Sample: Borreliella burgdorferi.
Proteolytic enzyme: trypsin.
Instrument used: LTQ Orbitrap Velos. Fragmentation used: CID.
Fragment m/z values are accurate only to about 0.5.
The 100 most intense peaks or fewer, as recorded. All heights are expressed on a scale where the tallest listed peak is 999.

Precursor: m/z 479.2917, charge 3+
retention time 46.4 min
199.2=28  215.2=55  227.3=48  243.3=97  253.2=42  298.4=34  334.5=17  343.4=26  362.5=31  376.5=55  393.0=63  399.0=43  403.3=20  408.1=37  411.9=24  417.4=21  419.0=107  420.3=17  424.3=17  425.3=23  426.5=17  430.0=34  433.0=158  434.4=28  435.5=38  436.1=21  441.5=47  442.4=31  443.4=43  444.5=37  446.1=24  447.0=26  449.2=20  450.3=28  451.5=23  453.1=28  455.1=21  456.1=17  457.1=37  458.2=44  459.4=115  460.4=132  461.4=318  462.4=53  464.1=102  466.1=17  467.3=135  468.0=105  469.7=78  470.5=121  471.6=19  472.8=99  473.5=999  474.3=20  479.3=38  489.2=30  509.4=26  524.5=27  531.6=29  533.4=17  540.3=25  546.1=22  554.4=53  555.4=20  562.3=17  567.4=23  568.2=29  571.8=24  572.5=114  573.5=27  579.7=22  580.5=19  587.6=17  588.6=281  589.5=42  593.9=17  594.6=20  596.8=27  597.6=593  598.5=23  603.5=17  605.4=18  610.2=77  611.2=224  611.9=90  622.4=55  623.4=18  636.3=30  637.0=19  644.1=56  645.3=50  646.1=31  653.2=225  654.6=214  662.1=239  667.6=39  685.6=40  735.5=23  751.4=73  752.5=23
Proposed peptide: IENKEHLILKAK, 99%
Mods: none | Formula: C65H114N18O18 | Theoretical neutral mass: 1434.8558 Da | Precursor mass error: -1.8 ppm | Share of listed intensity explained: 45% | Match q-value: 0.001 | Protein: Co-chaperonin GroES (groES, O51683) | Organism: Borreliella burgdorferi | Residues the ladder does not order: N3-H6, L9-K12
Fragment ions: 459.4 y4 | 572.5 y5 | 685.6 y6 | 597.6 y10++ | 662.1 y11++ | 751.4 b6 | 433.0 b7++ | 588.6 y10-H2O++ | 653.2 y11-H2O++ | 243.3 b2 or b4++ | 467.3 b4-H2O or y8-H2O++ | 473.5 parent-H2O+++ | 573.5 y5 isotope | 752.5 b6 isotope